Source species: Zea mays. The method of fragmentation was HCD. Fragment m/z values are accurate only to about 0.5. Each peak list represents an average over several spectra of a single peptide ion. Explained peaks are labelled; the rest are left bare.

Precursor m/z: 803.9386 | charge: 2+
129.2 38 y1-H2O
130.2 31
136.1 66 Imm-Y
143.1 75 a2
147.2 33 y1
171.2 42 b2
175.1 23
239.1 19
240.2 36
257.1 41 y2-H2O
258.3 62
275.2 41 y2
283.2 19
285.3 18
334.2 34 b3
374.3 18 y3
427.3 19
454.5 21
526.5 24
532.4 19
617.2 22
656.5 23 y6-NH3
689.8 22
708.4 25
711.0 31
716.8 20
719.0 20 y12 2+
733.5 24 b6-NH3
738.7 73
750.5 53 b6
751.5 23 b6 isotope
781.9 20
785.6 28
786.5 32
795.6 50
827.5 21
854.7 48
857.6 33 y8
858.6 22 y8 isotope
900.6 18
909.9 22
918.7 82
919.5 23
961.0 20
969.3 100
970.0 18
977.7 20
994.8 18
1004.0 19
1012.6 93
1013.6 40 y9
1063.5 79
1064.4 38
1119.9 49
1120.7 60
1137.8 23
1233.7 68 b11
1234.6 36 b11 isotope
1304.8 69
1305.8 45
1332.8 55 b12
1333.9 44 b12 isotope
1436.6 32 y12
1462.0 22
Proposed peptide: AVYFLRPSANNVQK
Confidence: 99%
Modifications: none | Molecular formula: C73H115N21O20 | Theoretical neutral mass: 1605.8627 Da | Matched intensity: 37% | Bond coverage: 7 of 13 | Residues the ladder does not order: A1-V2, F4-L5, P7-N11